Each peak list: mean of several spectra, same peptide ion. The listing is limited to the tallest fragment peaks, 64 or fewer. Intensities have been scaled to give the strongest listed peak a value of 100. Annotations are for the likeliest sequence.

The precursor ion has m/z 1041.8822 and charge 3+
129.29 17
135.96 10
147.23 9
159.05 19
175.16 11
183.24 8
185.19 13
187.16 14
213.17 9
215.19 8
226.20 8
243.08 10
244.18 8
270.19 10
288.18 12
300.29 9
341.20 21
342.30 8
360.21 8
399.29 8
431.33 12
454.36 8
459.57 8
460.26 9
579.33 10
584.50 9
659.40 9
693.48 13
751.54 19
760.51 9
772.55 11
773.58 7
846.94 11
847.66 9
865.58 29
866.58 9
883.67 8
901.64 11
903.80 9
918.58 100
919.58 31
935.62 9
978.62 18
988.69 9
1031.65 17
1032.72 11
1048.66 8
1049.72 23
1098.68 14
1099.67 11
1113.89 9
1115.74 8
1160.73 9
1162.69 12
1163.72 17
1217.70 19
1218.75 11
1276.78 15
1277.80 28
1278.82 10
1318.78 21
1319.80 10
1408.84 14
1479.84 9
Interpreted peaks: y1+ 147.23 | y4+ 431.33 | y6+ 693.48 | y8+ 918.58 | y9+ 1031.65 | y10+ 1160.73 | y11+ 1217.70 | y12+ 1318.78 | b2+ 187.16 | b3+ 288.18 | b9+ 935.62 | b10+ 1048.66 | b11+ 1163.72 | b12+ 1276.78 | b17++ 903.80 | b3-H2O+ 270.19 | b5-H2O+ 454.36 | b16++ or y23+++ 846.94 | y8+ isotope 919.58 | y9+ isotope 1032.72 | y11+ isotope 1218.75 | y12+ isotope 1319.80
First choice: SVTALNLVHIDLSSNQLTGEIPQDFGNLK
Est. probability: 99%
Next best: -
PTMs: none

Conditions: The sample was taken from Zea mays. The experiment used HCD for fragmentation. Expect fragment mass errors of up to 0.5 m/z.